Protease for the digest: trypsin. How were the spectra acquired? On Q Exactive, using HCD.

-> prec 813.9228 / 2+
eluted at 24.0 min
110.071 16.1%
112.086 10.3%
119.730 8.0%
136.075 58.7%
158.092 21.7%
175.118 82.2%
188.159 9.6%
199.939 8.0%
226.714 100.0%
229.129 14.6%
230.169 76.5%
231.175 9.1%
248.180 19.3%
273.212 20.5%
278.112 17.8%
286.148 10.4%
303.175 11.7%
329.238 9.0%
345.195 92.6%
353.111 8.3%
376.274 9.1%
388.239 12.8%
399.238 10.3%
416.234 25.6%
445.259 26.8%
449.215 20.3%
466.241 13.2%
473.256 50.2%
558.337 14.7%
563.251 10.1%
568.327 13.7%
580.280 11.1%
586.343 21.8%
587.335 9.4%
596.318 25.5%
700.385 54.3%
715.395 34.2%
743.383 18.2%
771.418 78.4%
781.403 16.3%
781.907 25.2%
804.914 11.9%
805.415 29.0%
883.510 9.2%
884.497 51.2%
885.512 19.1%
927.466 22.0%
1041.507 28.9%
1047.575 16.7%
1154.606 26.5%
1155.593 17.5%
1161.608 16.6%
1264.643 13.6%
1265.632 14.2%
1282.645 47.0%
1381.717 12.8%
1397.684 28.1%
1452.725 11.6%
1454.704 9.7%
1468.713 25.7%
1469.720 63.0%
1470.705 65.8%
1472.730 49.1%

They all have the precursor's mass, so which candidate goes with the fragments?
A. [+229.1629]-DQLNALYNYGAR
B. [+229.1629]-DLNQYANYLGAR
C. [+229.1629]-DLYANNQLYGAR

Selected: A, [+229.1629]-DQLNALYNYGAR. For the b and y ions, the match counts are 18 for A, 8 for B and 8 for C.

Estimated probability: 99%
Fragment ions:
* 112.086 = immonium R-NH3
* 136.075 = immonium Y
* 158.092 = y1-NH3
* 175.118 = y1
* 229.129 = y2-NH3
* 230.169 = whole tag
* 231.175 = whole tag isotope
* 278.112 = int(YN)
* 286.148 = y3-NH3
* 303.175 = y3
* 345.195 = b1
* 445.259 = a2
* 449.215 = y4-NH3
* 466.241 = y4
* 473.256 = b2
* 558.337 = a3
* 563.251 = y5-NH3
* 568.327 = b3-H2O
* 580.280 = y5
* 586.343 = b3
* 700.385 = b4
* 771.418 = b5
* 804.914 = prec-H2O++
* 805.415 = prec-NH3++
* 884.497 = b6
* 885.512 = b6 isotope
* 927.466 = y8
* 1041.507 = y9
* 1047.575 = b7
* 1154.606 = y10
* 1155.593 = y10 isotope
* 1161.608 = b8
* 1265.632 = y11-NH3
* 1282.645 = y11
* 1381.717 = b10
* 1452.725 = b11